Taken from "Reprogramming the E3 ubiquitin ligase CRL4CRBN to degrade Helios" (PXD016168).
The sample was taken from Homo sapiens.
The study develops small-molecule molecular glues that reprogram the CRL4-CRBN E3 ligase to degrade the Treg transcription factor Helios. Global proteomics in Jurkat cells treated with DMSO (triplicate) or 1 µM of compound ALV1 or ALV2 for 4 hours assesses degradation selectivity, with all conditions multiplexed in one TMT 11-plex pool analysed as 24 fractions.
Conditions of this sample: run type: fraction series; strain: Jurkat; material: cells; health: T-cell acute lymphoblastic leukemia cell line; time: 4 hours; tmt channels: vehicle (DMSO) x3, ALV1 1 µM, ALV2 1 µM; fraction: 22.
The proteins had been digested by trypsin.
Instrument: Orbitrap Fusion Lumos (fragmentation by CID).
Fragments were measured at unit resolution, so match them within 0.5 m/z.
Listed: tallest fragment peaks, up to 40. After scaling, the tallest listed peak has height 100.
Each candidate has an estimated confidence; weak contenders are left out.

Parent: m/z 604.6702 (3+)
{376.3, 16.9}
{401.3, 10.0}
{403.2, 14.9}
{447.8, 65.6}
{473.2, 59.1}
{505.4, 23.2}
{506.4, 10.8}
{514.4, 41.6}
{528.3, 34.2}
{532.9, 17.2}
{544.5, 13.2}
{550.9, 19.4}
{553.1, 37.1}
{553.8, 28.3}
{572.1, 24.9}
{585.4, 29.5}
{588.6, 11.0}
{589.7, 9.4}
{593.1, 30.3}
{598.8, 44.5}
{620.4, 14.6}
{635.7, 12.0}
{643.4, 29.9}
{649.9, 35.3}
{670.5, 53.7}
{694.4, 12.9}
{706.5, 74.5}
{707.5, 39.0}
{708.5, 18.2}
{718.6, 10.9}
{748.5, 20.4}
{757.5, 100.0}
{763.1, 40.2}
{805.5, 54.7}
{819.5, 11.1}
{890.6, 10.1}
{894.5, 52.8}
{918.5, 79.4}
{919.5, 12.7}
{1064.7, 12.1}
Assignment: (+229.16)-QDFQGLHNELLLR [very strong]
Mods: a TMT 6/10/11-plex tag on the N-terminus | Share of listed intensity explained: 73% | Bond coverage: 11 of 12 | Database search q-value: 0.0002 | Measured neutral mass: 1810.989 Da | Residues whose order the peaks leave open: Q1-D2
Matched peaks:
* 757.5 = y6
* 918.5 = b6
* 706.5 = b10^2+
* 447.8 = y7^2+
* 473.2 = b2
* 805.5 = b5
* 670.5 = y11^2+
* 894.5 = y7
* 598.8 = precursor-18^3+
* 514.4 = y4
* 763.1 = b11^2+
* 649.9 = b9^2+
* 528.3 = b7^2+
* 643.4 = y5
* 585.4 = b8^2+
* 748.5 = b4
* 532.9 = y9^2+
* 403.2 = b5^2+
* 620.4 = b3
* 919.5 = b6 M+1
* 1064.7 = y9
* 819.5 = b12^2+
* 401.3 = y3